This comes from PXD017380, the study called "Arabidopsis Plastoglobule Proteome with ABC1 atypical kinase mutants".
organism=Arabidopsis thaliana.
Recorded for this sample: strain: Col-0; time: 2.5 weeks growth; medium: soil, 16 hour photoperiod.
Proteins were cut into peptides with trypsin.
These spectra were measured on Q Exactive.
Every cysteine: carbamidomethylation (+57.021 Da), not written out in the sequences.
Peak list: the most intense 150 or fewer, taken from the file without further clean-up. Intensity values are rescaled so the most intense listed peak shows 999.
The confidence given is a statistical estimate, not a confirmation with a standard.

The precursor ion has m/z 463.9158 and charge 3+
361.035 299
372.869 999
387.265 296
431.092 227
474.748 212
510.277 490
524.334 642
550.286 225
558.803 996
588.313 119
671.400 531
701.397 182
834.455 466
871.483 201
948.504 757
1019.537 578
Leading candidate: ATTPANYFHVLR
Confidence in the match: almost certain, 99%
Elemental formula: C64H96N18O17
Theoretical neutral mass: 1388.7201 Da
Precursor mass error: +3.9 ppm
Cleavages seen: 7 of 11
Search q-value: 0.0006
Peptide ends: one end was not made by the enzyme
Residues whose order the peaks leave open: A1-T3, V10-R12
Explained peaks: y9+++ at 372.869, y3+ at 387.265, y7++ at 474.748, y8++ at 510.277, y4+ at 524.334, y9-NH3++ at 550.286, y9++ at 558.803, y5+ at 671.400, y6+ at 834.455, y7+ at 948.504, y8+ at 1019.537